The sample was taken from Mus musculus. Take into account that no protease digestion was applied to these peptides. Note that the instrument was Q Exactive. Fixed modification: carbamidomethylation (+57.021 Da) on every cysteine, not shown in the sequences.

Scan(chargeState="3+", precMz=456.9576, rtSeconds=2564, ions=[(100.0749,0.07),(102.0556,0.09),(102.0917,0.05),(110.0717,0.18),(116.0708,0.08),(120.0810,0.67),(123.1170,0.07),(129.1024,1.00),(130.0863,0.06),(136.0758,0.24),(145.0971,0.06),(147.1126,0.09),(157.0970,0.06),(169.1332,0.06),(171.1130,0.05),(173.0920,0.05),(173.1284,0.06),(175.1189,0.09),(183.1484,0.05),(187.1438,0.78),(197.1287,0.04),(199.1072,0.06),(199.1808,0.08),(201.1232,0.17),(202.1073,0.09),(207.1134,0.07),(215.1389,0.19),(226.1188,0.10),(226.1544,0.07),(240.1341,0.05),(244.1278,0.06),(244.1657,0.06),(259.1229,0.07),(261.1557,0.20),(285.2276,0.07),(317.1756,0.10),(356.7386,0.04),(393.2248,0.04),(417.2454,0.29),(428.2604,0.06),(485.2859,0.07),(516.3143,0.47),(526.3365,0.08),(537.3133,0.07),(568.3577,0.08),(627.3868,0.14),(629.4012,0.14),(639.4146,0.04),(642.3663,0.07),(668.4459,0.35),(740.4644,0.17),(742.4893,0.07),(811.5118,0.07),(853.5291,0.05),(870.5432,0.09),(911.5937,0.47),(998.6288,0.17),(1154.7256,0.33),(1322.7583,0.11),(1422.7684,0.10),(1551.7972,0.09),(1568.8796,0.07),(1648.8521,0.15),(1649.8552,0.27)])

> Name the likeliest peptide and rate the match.
TLGVKQLIVGVNK
Match confidence: almost certain
Not ruled out: none

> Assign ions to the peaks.
* 129.1024 = y1-H2O+
* 130.0863 = y1-NH3+
* 147.1126 = y1+
* 187.1438 = a2+
* 197.1287 = b2-H2O+
* 215.1389 = b2+
* 244.1278 = y2-NH3+
* 244.1657 = a3+
* 261.1557 = y2+
* 417.2454 = y4+
* 516.3143 = y5+
* 627.3868 = b6+
* 629.4012 = y6+
* 740.4644 = b7+
* 742.4893 = y7+
* 870.5432 = y8+
* 998.6288 = y9+
* 1154.7256 = y11+

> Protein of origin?
Elongation factor 1-alpha 1 (Eef1a1, P10126), residues 142 to 154; number of other genes with the same peptide: 1.

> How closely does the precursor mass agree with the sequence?
Error +0.7 ppm vs. calculated m/z 456.9573.